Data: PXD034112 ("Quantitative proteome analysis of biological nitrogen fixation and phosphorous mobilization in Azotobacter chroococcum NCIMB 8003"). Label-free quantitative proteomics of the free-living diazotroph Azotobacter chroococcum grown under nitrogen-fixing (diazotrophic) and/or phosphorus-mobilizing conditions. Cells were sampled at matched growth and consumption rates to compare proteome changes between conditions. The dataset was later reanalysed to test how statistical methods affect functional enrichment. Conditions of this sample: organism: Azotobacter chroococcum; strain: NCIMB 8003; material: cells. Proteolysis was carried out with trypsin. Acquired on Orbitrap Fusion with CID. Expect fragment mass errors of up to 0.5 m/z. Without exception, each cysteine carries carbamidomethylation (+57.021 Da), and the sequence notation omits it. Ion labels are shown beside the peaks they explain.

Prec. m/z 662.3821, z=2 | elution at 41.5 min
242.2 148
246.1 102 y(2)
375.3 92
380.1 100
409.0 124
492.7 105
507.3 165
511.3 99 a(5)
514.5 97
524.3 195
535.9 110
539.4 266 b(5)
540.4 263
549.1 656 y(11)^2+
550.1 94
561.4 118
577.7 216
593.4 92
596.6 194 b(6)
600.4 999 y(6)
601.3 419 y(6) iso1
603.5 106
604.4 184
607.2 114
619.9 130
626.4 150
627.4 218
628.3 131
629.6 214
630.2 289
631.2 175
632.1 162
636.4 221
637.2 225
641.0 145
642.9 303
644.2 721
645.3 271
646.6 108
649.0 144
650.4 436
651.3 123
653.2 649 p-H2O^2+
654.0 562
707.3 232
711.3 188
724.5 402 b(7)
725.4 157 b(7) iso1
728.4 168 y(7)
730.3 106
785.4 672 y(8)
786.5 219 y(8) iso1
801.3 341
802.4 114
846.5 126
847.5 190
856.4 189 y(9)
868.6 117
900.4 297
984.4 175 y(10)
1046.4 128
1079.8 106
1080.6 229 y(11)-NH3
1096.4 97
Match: ILLQAGQPGEAAR [0.99]
Modified residues: none; Formula: C57H98N18O18; Theoretical neutral mass: 1322.7306 Da; Error: +14.3 ppm; Bonds covered: 7 of 12; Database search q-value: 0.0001; Measured neutral mass: 1322.750 Da; Residues the ladder does not order: P8-A11, A12-R13